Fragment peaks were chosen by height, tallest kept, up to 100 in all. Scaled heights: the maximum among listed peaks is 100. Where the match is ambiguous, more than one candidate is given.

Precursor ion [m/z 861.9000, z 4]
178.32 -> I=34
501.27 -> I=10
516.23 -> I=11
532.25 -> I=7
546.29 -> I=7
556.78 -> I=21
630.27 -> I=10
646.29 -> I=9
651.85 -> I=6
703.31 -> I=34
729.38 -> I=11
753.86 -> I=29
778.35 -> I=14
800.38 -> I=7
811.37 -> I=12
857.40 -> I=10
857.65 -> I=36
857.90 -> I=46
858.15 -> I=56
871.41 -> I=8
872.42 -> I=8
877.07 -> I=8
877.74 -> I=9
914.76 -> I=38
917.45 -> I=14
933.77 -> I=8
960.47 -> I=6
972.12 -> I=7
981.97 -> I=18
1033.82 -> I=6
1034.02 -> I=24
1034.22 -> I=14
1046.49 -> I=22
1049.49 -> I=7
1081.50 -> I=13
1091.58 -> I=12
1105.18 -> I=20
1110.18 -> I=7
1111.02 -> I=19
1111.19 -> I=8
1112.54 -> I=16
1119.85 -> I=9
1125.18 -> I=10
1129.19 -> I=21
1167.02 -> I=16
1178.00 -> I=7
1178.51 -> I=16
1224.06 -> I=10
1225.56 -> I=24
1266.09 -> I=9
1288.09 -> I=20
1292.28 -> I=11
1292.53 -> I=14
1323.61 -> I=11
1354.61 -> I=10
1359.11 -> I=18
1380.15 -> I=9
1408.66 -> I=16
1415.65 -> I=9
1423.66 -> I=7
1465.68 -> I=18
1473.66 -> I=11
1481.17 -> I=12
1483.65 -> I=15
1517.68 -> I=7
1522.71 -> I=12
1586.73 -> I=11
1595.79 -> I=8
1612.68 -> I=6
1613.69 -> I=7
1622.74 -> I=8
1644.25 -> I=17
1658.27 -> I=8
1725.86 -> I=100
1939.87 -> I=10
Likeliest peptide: DAIPSDLKPHDENGDVIEEEEPQALGNNQDR, near certain, 99%
Elemental formula: C142H222N42O58
Monoisotopic mass: 3443.5713 Da
Precursor mass error: -0.1 ppm
Explained intensity: 70%
Bond coverage: 22 of 30
Residues whose order the peaks leave open: I3-S5, K8-H10, D11-G14, V16-I17
Ions assigned: c5 501.27, z4 516.23, y4 532.25, c10²⁺ 546.29, y10²⁺ 556.78, z5 630.27, y5 646.29, y6 703.31, c7 729.38, c14²⁺ 753.86, b21³⁺ 778.35, z7 800.38, c15²⁺ 811.37, prec-H2O⁴⁺ 857.40, prec-NH3⁴⁺ 857.65, prec-NH3⁴⁺ M+1 857.90, prec-NH3⁴⁺ M+2 858.15, z8 871.41, z8+H 872.42, b24³⁺ 877.07, b25³⁺ 914.76, c17²⁺ 917.45, b26³⁺ 933.77, c18²⁺ 981.97, c19²⁺ 1046.49, z29³⁺ 1081.50, c10 1091.58, z30³⁺ 1105.18, c20²⁺ 1111.02, y10 1112.54, b21²⁺ 1167.02, z21²⁺ 1178.00, z21²⁺ M+1 1178.51, c22²⁺ 1224.06, z11 1225.56, c23²⁺ 1288.09, c24²⁺ 1323.61, z12 1354.61, z24²⁺ 1359.11, c25²⁺ 1380.15, c26²⁺ 1408.66, z25²⁺ 1415.65, y25²⁺ 1423.66, c27²⁺ 1465.68, y26²⁺ 1481.17, z13 1483.65, c28²⁺ 1522.71, c29²⁺ 1586.73, z14 1612.68, z14 M+1 1613.69, c30²⁺ 1644.25, z17 1939.87

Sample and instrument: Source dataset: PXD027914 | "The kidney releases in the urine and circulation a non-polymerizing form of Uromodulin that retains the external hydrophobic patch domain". The sample: organism: Homo sapiens; method: Orbitrap Fusion Lumos, trypsin digest, EThcD. Protease: trypsin. Fragmentation was done with EThcD.